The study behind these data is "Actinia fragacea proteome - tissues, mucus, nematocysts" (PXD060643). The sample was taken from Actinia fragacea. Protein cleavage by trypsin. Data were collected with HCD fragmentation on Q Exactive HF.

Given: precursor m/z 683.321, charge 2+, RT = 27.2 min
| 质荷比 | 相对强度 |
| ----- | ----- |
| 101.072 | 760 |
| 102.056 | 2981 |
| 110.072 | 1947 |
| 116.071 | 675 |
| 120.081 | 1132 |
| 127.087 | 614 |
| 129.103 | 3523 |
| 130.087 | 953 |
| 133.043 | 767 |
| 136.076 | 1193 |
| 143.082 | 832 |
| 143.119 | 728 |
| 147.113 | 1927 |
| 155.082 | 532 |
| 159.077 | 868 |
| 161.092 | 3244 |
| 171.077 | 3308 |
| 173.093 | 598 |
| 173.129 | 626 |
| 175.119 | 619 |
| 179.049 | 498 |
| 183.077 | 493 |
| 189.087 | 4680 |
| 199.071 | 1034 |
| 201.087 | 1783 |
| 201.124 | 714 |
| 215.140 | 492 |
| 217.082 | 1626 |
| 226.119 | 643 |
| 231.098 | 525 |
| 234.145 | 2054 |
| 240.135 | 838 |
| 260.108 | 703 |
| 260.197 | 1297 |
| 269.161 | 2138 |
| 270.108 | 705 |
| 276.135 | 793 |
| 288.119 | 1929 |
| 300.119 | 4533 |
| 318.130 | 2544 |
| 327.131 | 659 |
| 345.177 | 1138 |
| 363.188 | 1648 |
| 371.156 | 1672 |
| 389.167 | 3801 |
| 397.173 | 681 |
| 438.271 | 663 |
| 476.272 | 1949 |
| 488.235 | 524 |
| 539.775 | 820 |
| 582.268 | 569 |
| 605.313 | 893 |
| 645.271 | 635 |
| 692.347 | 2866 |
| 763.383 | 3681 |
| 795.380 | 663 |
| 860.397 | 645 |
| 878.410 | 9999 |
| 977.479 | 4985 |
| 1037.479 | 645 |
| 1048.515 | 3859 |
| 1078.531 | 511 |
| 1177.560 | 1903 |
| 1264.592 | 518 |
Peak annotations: 102.06: E immonium, 129.10: y1-H2O+, 130.09: y1-NH3+, 147.11: y1+, 159.08: AS internal, 161.09: a2+, 171.08: b2-H2O+, 173.09: EA-CO internal, 183.08: EA-H2O internal, 189.09: b2+, 199.07: SE-H2O internal, 201.09: EA internal, 217.08: SE internal, 234.15: y2+, 270.11: SEA-H2O internal, 288.12: SEA internal, 300.12: b3-H2O+, 318.13: b3+, 345.18: y3-H2O+, 363.19: y3+, 371.16: b4-H2O+, 389.17: b4+, 476.27: y4+, 488.24: b5+, 605.31: y5+, 692.35: y6+, 763.38: y7+, 860.40: y8-H2O+, 878.41: y8+, 977.48: y9+, 1048.52: y10+, 1177.56: y11+, 1264.59: y12+
Peptide call: TSEAVN[Deamidated]ASELESK, probability 99%
Chemical formula: C55H92N14O26; Calculated mass: 1364.6307 Da; Bonds covered: 12 of 12; Source protein: GrpE protein homolog (LOC116305516, A0A6P8IZZ6); Precursor neutral mass: 1364.627 Da